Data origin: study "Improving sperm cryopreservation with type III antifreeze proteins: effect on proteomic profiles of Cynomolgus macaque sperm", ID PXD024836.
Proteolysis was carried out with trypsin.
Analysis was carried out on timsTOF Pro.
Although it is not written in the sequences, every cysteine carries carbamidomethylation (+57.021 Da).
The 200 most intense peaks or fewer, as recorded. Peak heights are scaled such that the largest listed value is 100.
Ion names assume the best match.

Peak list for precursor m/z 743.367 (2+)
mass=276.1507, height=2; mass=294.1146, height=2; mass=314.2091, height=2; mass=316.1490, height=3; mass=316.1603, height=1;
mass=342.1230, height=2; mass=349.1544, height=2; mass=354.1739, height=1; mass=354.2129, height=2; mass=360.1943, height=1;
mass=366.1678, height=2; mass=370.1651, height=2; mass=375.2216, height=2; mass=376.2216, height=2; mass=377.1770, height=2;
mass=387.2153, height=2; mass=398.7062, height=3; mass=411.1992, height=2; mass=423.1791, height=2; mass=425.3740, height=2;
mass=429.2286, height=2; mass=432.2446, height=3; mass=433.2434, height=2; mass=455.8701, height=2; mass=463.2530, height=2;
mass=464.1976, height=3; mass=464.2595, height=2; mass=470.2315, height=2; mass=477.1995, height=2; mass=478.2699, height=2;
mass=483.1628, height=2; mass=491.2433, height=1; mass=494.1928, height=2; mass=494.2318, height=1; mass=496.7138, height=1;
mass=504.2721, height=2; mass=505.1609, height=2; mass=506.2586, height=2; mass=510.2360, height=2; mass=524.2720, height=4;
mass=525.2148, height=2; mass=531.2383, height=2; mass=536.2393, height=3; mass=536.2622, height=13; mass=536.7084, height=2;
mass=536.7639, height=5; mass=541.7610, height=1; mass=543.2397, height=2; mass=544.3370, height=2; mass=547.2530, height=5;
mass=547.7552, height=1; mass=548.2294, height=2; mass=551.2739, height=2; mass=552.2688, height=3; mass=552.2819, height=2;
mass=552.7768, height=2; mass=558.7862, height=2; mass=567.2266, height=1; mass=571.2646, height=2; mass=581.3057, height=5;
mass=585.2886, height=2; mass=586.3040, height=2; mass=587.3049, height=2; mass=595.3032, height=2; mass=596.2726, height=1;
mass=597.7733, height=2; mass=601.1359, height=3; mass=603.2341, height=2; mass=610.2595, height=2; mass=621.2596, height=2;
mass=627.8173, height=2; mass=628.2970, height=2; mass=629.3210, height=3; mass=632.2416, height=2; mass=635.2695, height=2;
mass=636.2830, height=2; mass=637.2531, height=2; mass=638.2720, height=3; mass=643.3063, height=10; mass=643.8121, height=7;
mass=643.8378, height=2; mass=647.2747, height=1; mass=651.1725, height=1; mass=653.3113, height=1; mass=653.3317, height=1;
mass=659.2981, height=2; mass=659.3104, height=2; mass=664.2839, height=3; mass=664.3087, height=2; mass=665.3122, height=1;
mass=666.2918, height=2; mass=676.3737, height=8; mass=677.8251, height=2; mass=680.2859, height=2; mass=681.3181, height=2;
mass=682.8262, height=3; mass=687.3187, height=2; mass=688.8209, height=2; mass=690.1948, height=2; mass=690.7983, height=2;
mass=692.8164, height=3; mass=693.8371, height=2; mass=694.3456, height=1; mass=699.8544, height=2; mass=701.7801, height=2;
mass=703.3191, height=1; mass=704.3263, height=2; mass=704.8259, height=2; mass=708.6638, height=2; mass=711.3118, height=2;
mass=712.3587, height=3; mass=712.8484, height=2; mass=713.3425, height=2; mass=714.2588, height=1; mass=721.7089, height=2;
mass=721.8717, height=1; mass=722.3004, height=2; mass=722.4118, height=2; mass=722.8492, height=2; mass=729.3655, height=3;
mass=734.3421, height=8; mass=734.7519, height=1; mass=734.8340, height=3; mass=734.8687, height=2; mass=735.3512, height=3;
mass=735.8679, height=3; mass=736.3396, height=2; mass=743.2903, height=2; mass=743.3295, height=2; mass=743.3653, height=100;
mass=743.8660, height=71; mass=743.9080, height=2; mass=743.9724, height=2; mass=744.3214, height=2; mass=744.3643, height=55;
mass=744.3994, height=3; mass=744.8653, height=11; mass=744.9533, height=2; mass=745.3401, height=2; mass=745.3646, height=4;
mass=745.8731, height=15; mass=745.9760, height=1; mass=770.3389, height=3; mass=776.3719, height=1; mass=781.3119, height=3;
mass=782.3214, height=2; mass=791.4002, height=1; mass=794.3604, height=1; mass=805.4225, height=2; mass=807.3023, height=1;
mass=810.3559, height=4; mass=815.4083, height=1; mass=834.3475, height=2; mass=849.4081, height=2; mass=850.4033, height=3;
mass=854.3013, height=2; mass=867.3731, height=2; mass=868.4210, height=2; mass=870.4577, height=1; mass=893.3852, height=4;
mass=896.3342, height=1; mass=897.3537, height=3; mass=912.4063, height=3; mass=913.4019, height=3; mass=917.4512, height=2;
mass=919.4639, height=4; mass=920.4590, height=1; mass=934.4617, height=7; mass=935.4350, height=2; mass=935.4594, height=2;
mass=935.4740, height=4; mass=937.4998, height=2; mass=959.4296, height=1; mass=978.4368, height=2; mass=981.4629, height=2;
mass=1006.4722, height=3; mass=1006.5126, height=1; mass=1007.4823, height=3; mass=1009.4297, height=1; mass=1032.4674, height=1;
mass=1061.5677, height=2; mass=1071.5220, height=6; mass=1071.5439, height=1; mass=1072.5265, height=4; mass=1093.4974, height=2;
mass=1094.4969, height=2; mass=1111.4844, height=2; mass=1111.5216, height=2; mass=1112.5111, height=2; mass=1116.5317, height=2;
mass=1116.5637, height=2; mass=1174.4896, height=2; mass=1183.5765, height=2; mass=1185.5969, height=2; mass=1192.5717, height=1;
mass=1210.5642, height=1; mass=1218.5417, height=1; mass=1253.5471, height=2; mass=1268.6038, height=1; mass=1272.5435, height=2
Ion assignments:
y2: 276.1507
b3: 316.1490
y3: 375.2216
internal ISVE: 429.2286
y9++: 536.2622
y9++ isotope: 536.7639
b10-H2O++: 547.2530
b10-H2O++ isotope: 547.7552
b5: 552.2819
y11++: 643.3063
y11++ isotope: 643.8121
y6: 676.3737
b6: 681.3181
y12++: 699.8544
parent-NH3++: 734.8687
parent++: 743.3653
parent++ isotope: 743.8660
y7: 805.4225
b7: 810.3559
b8-H2O: 893.3852
y8-NH3: 917.4512
y8: 934.4617
y8 isotope: 935.4594
b9-H2O: 1006.4722
b9-H2O isotope: 1007.4823
y9: 1071.5220
y9 isotope: 1072.5265
b10-H2O: 1093.4974
b10-H2O isotope: 1094.4969
b10: 1111.5216
b11-H2O: 1192.5717
b11: 1210.5642
y11-NH3: 1268.6038
Possible identities:
1. SLDVHEETISVEK - confident, 99%
Elemental formula: C63H104N16O25; Calculated monoisotopic mass: 1484.7359 Da; Intensity explained: 40%; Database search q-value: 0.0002; Precursor neutral mass: 1484.719 Da; Cleavage: one end was not made by the enzyme